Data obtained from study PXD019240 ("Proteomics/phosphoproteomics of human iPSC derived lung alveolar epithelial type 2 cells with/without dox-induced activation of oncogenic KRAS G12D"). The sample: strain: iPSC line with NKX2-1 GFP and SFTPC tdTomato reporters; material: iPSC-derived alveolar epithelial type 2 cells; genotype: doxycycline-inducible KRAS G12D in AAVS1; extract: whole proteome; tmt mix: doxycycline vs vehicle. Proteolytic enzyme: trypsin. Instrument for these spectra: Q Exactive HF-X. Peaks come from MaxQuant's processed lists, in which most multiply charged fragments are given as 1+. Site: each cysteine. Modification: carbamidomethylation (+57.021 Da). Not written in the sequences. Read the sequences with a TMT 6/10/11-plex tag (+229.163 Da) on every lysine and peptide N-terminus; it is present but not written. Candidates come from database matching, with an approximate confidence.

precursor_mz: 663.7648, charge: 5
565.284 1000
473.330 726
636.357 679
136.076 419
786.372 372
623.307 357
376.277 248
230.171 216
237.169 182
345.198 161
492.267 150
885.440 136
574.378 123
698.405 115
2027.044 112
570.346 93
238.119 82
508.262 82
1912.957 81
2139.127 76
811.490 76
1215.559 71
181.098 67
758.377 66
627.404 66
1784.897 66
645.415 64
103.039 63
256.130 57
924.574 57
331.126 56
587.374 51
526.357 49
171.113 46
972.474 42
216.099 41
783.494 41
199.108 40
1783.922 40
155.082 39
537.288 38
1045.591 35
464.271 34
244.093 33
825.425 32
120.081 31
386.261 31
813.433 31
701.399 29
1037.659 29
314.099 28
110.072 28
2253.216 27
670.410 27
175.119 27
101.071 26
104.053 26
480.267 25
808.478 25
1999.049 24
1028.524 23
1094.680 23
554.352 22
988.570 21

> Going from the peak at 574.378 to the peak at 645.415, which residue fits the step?
A difference of 71.037 is observed; it matches alanine (A), residue mass 71.037.

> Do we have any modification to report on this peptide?
None.

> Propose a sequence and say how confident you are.
1. DFMYVSQDPKDQLLLGPTYATPK - 99%

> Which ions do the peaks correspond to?
imm(Q) = 101.071 | imm(M) = 104.053 | imm(F) = 120.081 | imm(Y) = 136.076 | GP internal = 155.082 | LG internal = 171.113 | PT-H2O internal = 181.098 | PT internal = 199.108 | SQ internal = 216.099 | intact tag = 230.171 | y2^2+ = 237.169 | GPT-H2O internal = 238.119 | QD internal = 244.093 | GPT internal = 256.130 | SQD internal = 331.126 | b1 = 345.198 | y1 = 376.277 | a2 = 464.271 | y2 = 473.330 | b2 = 492.267 | DPK internal = 570.346 | y3 = 574.378 | b3 = 623.307 | y4-H2O = 627.404 | y4 = 645.415 | QDPK internal = 698.405 | a4 = 758.377 | b4 = 786.372 | y5 = 808.478 | PKDQL internal = 811.490 | b5 = 885.440 | PKDQLL internal = 924.574 | b6 = 972.474 | y7-H2O = 988.570 | y8-H2O = 1045.591 | b8 = 1215.559 | b11 = 1784.897 | b12 = 1912.957 | b14 = 2139.127

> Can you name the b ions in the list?
b1, b2, b3, b4, b5, b6, b8, b11, b12 and b14.

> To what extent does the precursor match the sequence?
0.0 ppm, based on a calculated m/z of 663.7648.